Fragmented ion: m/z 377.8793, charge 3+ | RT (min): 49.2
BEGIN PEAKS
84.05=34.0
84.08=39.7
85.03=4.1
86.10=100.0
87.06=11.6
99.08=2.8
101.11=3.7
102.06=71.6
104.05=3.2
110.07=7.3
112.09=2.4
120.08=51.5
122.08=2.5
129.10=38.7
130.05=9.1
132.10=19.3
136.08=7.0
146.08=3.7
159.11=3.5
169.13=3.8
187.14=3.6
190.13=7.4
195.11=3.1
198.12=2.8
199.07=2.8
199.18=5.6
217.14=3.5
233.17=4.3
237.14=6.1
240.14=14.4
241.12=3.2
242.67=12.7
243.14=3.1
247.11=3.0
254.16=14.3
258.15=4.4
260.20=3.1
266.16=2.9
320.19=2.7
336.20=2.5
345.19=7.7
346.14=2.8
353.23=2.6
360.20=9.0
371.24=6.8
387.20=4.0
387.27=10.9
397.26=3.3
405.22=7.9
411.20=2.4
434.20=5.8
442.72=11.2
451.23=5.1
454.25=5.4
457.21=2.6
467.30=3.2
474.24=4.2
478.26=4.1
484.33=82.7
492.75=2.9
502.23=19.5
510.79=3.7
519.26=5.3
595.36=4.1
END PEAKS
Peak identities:
* 84.05 = imm E-18
* 84.08 = imm K-17
* 86.10 = imm L/I
* 87.06 = imm N
* 101.11 = a1
* 102.06 = imm E
* 112.09 = imm R-17
* 120.08 = imm F
* 132.10 = y1
* 240.14 = b2-18
* 241.12 = b2-17
* 242.67 = y4(2+)
* 254.16 = int PR
* 258.15 = b2
* 353.23 = int PRV
* 387.20 = b3-18
* 387.27 = y3
* 405.22 = b3
* 442.72 = b7-17(2+)
* 451.23 = b7(2+)
* 467.30 = y4-17
* 484.33 = y4
* 502.23 = b4-17
* 519.26 = b4
* 595.36 = y5-18
Candidate sequences:
1. KEFNEPRVL (almost certain, 99%)
Mods: none; Formula: C51H82N14O15; Theoretical neutral mass: 1130.6084 Da; Precursor mass error: +6.8 ppm; Bonds covered: 7 of 8; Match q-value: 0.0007; Protein: Protein furry homolog-like (FRYL, O94915); Protein's organism: Homo sapiens; Residues whose order the peaks leave open: K1-E2

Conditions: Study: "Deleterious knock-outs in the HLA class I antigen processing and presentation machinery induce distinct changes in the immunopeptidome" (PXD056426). The biological source of the sample is Homo sapiens. Recorded for this sample: strain: HAP1; material: cultured cells; extract: HLA class I immunopeptides (W6/32 immunoprecipitation). Proteolytic digestion was not part of the sample preparation. The peptide ions were fragmented by HCD; the mass spectrometer was Q Exactive HF.